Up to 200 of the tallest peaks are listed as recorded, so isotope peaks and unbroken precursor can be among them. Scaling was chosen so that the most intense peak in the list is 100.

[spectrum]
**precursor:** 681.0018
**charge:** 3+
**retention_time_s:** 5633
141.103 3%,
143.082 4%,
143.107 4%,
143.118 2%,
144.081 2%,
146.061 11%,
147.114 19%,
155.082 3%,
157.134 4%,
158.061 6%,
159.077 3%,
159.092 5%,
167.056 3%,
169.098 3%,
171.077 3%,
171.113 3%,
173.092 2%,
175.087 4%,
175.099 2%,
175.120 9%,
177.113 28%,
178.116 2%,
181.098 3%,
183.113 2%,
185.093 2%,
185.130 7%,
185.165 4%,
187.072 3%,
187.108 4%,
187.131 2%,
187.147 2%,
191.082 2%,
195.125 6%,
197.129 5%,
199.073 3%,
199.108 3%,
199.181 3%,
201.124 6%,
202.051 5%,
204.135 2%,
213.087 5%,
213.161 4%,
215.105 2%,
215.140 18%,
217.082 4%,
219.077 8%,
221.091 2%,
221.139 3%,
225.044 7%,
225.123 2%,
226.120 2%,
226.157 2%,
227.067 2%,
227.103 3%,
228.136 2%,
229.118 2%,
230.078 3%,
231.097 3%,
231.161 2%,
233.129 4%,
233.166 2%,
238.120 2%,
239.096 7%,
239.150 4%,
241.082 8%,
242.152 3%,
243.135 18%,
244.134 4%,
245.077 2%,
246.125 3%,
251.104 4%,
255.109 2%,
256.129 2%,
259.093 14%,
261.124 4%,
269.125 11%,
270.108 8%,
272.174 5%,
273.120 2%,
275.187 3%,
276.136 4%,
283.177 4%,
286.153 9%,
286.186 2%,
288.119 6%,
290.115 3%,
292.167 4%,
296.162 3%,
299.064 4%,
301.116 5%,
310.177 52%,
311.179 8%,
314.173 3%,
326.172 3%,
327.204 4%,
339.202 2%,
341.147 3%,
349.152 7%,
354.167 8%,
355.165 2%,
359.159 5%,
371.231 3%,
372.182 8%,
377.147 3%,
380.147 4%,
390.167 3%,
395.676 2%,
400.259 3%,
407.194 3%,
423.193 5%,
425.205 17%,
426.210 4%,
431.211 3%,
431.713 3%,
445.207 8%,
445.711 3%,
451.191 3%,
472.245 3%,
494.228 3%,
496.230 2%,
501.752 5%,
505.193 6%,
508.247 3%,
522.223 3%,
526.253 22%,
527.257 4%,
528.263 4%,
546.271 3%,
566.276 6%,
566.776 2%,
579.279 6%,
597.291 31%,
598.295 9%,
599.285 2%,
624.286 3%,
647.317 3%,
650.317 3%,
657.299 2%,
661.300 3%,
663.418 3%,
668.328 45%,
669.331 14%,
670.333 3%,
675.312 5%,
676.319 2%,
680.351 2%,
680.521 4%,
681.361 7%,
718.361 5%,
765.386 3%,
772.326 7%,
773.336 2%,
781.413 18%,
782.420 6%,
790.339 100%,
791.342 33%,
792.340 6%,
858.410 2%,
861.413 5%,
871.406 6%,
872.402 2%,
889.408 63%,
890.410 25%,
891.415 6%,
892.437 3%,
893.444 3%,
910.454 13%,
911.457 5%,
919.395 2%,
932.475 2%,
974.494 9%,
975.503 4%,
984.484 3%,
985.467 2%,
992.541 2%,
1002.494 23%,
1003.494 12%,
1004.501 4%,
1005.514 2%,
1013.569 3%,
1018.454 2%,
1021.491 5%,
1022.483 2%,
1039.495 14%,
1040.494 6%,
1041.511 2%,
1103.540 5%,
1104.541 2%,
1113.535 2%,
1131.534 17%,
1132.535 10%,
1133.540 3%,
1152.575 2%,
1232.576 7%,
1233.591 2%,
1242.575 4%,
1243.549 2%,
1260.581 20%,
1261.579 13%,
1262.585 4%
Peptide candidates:
- ERPYEDVLEELAATDYK 99%
Mods: none | Chemical formula: C90H137N21O33 | Monoisotopic mass: 2039.9688 Da | Precursor mass error: +7.2 ppm | Matched intensity: 71% | Cleavages seen: 14 of 16 | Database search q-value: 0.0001 | Protein: Putative bacteriochlorophyllide d C-12(1)-methyltransferase (KsCSTR_20980, Q1Q2X1) | Organism: Kuenenia stuttgartiensis
Matched peaks: 143.08 -> internal AA, 147.11 -> y1, 155.08 -> internal AT-H2O, 157.13 -> internal LA-CO, 173.09 -> internal AT, 185.13 -> internal LA, 185.17 -> internal VL-CO, 187.11 -> internal DV-CO, 199.07 -> internal TD-H2O, 213.16 -> internal VL, 215.11 -> internal DV, 215.14 -> internal LE-CO, 217.08 -> internal TD, 225.12 -> internal LE-H2O, 227.07 -> internal ED-H2O, 231.10 -> internal EE-CO, 233.13 -> internal PY-CO, 241.08 -> internal EE-H2O, 243.14 -> internal LE, 245.08 -> internal ED, 259.09 -> internal EE, 261.12 -> internal PY, 269.13 -> b2-NH3, 270.11 -> internal ATD-H2O, 286.15 -> b2, 288.12 -> internal ATD, 292.17 -> y2-H2O, 296.16 -> internal ELA-H2O, 310.18 -> y2, 311.18 -> y2 isotope, 314.17 -> internal ELA, 359.16 -> internal AATD, 380.15 -> internal TDY, 390.17 -> internal PYE, 395.68 -> b6^2+, 407.19 -> y3-H2O, 425.21 -> y3, 426.21 -> y3 isotope, 445.21 -> b7^2+, 445.71 -> b7^2+ isotope, 501.75 -> b8^2+, 505.19 -> internal PYED, 508.25 -> y4-H2O, 526.25 -> y4, 527.26 -> y4 isotope, 528.26 -> b4-H2O, 546.27 -> b4, 566.28 -> b9^2+, 566.78 -> b9^2+ isotope, 579.28 -> y5-H2O, 597.29 -> y5, 598.30 -> y5 isotope, 647.32 -> a5, 650.32 -> y6-H2O, 657.30 -> b5-H2O, 668.33 -> y6, 669.33 -> y6 isotope, 670.33 -> y6 2nd isotope, 675.31 -> b5, 676.32 -> b5 isotope, 772.33 -> b6-H2O, 773.34 -> b6-H2O isotope, 781.41 -> y7, 782.42 -> y7 isotope, 790.34 -> b6, 791.34 -> b6 isotope, 792.34 -> b6 2nd isotope, 861.41 -> a7, 871.41 -> b7-H2O, 872.40 -> b7-H2O isotope, 889.41 -> b7, 890.41 -> b7 isotope, 891.42 -> b7 2nd isotope, 892.44 -> y8-H2O, 893.44 -> y8-H2O isotope, 910.45 -> y8, 911.46 -> y8 isotope, 974.49 -> a8, 975.50 -> a8 isotope, 984.48 -> b8-H2O, 985.47 -> b8-NH3, 1002.49 -> b8, 1003.49 -> b8 isotope, 1004.50 -> b8 2nd isotope, 1021.49 -> y9-H2O, 1039.50 -> y9, 1040.49 -> y9 isotope, 1103.54 -> a9, 1104.54 -> a9 isotope, 1113.54 -> b9-H2O, 1131.53 -> b9, 1132.54 -> b9 isotope, 1133.54 -> b9 2nd isotope, 1152.58 -> y10, 1242.58 -> b10-H2O, 1243.55 -> b10-NH3, 1260.58 -> b10, 1261.58 -> b10 isotope, 1262.59 -> b10 2nd isotope

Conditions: Species in the dataset: Candidatus Kuenenia stuttgartensis and Candidatus Brocadia sapporoensis. The study characterises the surface-layer protein glycosylation of anammox bacteria, mainly Ca. Kuenenia stuttgartiensis, using a new untargeted glycoproteomics approach that bins glycan masses from high-resolution shotgun proteomics data. Enrichment culture biomass and a gel-isolated putative surface-layer protein of Ca. Brocadia sapporoensis were analysed. The sample: material: enrichment culture biomass. The enzyme used for digestion was trypsin. The instrument in this experiment was Q Exactive; ions were fragmented by HCD.